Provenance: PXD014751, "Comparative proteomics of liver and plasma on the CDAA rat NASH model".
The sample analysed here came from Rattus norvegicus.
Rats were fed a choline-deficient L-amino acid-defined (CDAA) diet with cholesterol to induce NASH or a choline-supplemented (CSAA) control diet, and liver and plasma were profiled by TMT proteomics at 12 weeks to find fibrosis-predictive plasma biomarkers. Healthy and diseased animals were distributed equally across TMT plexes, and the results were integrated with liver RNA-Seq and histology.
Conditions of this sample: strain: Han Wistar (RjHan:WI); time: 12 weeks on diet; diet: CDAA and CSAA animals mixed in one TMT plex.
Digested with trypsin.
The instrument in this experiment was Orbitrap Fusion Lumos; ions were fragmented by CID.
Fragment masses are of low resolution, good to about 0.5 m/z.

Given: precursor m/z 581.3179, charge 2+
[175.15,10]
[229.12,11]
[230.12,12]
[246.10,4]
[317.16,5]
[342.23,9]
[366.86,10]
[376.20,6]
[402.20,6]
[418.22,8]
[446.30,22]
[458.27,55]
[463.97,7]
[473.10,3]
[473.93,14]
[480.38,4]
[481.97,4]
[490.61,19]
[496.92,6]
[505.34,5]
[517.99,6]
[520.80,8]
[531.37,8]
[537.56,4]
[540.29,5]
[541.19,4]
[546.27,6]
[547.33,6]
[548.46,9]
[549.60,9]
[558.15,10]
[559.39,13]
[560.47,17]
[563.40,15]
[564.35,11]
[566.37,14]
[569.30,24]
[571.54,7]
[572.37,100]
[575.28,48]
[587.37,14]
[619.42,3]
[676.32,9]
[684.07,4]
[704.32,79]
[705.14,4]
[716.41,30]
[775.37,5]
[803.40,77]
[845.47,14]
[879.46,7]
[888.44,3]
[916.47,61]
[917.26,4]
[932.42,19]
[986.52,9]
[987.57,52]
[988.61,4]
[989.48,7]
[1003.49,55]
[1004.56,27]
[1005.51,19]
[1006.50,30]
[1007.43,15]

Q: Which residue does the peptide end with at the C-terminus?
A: Arginine (R)

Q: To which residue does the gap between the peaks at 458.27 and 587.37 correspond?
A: The gap is 129.10, which matches glutamate (E), residue mass 129.04.

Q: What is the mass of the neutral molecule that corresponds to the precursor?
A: (m/z − 1.00728) × 2 = 1160.621 Da.

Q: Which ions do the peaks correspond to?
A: 175.15 y1, 229.12 y2-NH3, 230.12 y4++, 246.10 y2, 317.16 b1, 342.23 y3-NH3, 418.22 a2, 446.30 b2, 458.27 y4, 547.33 a3, 569.30 y5-H2O, 572.37 p-H2O++, 575.28 b3, 587.37 y5, 676.32 a4, 704.32 b4, 705.14 b4 isotope, 716.41 y6, 775.37 a5, 803.40 b5, 845.47 y7, 916.47 b6, 987.57 b7, 988.61 b7 isotope

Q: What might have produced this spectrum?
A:
1. (tmt)-SEEEVIAR 0.99

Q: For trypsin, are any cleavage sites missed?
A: None present.

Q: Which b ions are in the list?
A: b1, b2, b3, b4, b5, b6 and b7.

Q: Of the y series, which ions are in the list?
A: y1, y2, y4, y5, y6 and y7.

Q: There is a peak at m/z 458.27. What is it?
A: The peak at m/z 458.27 belongs to y4, i.e. the last 4 residues (VIAR), charge 1+.